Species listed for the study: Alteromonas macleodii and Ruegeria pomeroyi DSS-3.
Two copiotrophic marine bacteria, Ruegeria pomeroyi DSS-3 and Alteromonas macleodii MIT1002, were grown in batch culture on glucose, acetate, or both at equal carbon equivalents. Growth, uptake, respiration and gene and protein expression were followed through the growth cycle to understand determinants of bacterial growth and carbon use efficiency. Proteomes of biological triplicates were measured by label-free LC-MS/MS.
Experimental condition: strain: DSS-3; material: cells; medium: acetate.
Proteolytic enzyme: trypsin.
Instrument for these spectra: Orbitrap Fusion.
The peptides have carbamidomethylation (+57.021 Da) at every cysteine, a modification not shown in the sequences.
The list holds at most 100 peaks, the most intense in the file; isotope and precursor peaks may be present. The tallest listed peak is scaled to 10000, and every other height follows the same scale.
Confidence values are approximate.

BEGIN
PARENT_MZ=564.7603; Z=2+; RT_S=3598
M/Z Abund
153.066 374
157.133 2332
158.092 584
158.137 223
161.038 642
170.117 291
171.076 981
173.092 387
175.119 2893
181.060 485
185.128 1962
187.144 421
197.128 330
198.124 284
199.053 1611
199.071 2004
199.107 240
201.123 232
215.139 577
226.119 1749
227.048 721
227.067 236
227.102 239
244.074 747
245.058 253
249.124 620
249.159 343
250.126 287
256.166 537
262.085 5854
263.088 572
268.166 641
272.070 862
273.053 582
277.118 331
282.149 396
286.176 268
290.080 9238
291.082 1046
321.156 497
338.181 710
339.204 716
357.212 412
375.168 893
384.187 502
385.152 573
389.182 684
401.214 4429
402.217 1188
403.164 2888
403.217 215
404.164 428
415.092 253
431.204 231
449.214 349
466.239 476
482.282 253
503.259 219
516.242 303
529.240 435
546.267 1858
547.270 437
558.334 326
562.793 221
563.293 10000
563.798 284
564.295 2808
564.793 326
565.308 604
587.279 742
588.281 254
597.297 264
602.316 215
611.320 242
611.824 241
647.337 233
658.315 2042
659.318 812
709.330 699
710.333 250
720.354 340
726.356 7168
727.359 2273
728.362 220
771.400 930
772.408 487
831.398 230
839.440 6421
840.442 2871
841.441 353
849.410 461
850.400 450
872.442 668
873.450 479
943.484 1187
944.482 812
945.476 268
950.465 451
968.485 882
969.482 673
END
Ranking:
  CEIYPQYR | high
Bond coverage: 7 of 7
Organism: Ruegeria pomeroyi
Residues whose order the peaks leave open: none
Explained peaks: 290.08 (b2), 726.36 (y5), 839.44 (y6), 262.09 (a2), 175.12 (y1), 403.16 (b3), 840.44 (y6 isotope), 727.36 (y5 isotope), 546.27 (y4-NH3), 226.12 (int PQ), 291.08 (b2 isotope), 375.17 (a3), 968.49 (y7), 272.07 (b2-H2O), 338.18 (y2), 709.33 (y5-NH3), 389.18 (int YPQ), 969.48 (y7 isotope), 158.09 (y1-NH3), 385.15 (b3-H2O), 263.09 (a2 isotope), 321.16 (y2-NH3), 466.24 (y3), 950.47 (y7-H2O), 547.27 (y4-NH3 isotope), 404.16 (b3 isotope), 282.15 (y4++), 841.44 (y6 2nd isotope), 449.21 (y3-NH3), 198.12 (int PQ-CO), 710.33 (y5-NH3 isotope), 728.36 (y5 2nd isotope)
Further peaks fit a co-eluting peptide: AIATLAADPER, 2+, precursor 564.31. Ions: 185.13 (b2), 256.17 (b3), 357.21 (b4), 401.21 (y3), 516.24 (y4), 587.28 (y5), 658.32 (y6), 771.40 (y7), 872.44 (y8), 943.48 (y9)